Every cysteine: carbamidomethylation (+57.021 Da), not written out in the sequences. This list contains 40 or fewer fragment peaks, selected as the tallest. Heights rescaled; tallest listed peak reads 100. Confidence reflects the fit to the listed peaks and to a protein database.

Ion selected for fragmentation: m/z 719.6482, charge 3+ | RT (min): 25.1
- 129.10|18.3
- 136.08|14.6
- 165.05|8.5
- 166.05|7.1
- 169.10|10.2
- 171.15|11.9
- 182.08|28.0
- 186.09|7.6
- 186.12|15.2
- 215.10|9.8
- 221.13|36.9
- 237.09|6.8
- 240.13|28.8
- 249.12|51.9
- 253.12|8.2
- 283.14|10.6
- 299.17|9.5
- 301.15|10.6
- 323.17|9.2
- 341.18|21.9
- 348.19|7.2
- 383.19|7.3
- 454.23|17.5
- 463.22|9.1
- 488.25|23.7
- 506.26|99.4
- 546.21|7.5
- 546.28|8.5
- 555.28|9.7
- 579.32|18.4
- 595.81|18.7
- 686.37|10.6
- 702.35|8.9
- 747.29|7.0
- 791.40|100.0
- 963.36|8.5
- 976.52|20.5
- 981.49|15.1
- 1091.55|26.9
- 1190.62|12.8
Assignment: HGGFM[+15.9949]SGGSEQTNVTNLGNAY (confidence 90%)
PTMs: oxidation on M5 | Backbone bonds with an ion: 5 of 20 | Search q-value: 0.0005 | Observed mass: 2155.923 Da | Peptide ends: one end was not made by the enzyme | Residues the ladder does not order: H1-M5, S6-G8, S9-E10, Q11-N19
Ions assigned: y1 182.08; imm Y 136.08; b10 963.36; y2 253.12; b5 546.21; b8 747.29

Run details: Taxon: Legionella pneumophila. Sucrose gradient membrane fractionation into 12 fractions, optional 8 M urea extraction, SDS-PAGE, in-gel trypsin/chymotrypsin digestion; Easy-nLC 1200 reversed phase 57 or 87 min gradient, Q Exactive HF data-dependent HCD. The proteins underwent trypsin digestion. The data were collected using HCD fragmentation.